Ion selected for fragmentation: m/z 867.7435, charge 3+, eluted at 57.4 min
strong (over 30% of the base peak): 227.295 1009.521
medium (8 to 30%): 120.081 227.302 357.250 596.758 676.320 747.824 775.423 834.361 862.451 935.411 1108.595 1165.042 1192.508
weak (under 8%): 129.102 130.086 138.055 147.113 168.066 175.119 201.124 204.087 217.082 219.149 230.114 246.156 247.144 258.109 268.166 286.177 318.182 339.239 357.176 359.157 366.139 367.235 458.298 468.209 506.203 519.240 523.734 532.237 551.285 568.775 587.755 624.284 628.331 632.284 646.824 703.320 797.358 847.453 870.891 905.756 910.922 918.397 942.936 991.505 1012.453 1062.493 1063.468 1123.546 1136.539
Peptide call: ARM(+15.99)QEAMTQEVSDVFSDTTTPIK
Posterior probability: 0.99
Formula: C108H177N29O41S2
Theoretical neutral mass: 2600.2098 Da
Precursor error: -0.4 ppm
Bond coverage: 13 of 22
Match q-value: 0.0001
Taxon: Homo sapiens
Measured neutral mass: 2600.209 Da
Identified fragments: Imm-F (120.081), y_1-H2O (129.102), y_1-NH3 (130.086), y_1 (147.113), internal DT (217.082), internal VF-CO (219.149), internal TQ (230.114), internal VF (247.144), internal QE (258.109), y_3-H2O (339.239), internal QEV (357.176), y_3 (357.250), internal TQE (359.157), y_4 (458.298), b_8²⁺ (468.209), b_9²⁺ (532.237), b_10-H2O²⁺ (587.755), b_10²⁺ (596.758), b_5 (632.284), y_12-H2O²⁺ (646.824), b_6 (703.320), y_7 (775.423), b_7 (834.361), y_8 (862.451), b_8 (935.411), y_9-H2O (991.505), y_9 (1009.521), b_9 (1063.468), y_10 (1108.595), b_10 (1192.508)

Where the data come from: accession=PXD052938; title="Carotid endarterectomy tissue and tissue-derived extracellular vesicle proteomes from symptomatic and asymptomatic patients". The biological material was derived from Homo sapiens. Digestion protease: trypsin. The spectra come from Orbitrap Exploris 480, and fragmentation was by HCD.